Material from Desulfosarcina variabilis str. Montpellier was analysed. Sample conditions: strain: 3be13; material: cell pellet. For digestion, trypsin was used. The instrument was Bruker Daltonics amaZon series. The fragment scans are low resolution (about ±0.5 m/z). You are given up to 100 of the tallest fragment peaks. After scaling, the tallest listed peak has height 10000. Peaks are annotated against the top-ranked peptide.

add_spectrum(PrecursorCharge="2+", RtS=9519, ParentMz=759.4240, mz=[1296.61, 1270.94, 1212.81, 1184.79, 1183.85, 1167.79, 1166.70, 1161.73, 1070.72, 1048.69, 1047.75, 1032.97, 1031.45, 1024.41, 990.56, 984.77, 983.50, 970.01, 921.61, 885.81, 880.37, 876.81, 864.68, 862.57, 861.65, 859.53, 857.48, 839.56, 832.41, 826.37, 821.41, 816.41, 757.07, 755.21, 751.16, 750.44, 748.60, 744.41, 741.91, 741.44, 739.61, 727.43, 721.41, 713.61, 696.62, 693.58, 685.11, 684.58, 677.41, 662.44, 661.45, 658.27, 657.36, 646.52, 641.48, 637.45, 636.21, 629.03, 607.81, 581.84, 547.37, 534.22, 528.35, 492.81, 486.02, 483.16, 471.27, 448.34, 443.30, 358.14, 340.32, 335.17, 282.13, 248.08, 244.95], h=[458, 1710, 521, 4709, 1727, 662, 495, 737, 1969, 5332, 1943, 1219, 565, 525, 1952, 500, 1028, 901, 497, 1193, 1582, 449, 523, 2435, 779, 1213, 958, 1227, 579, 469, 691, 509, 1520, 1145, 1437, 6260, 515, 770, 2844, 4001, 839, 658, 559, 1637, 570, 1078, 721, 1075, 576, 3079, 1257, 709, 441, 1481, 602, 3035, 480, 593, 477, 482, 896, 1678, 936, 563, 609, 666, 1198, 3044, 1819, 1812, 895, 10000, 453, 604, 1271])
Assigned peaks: 248.08 (y2), 335.17 (y3), 448.34 (y4), 547.37 (y5), 661.45 (y6), 861.65 (y8), 990.56 (y9), 1047.75 (y10), 637.45 (y12++), 244.95 (b2), 358.14 (b3), 471.27 (b4), 528.35 (b5), 657.36 (b6), 744.41 (b7), 857.48 (b8), 1070.72 (b10), 1183.85 (b11), 1270.94 (b12), 340.32 (b3-H2O), 839.56 (b8-H2O), 1166.70 (b11-NH3), 443.30 (a4), 750.44 (precursor-H2O++)
Best hit: MLLIGESLNVISTK, probability 99%
Calculated monoisotopic mass: 1516.8535 Da; Intensity explained: 45%; Backbone bonds with an ion: 11 of 13; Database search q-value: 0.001; Protein: 5-methyltetrahydrofolate corrinoid/iron sulfur protein methyltransferase (DSCO28_59710, A0A5K7ZYQ6); Protein positions: 1-14; Order not shown by the fragments: M1-L2, T13-K14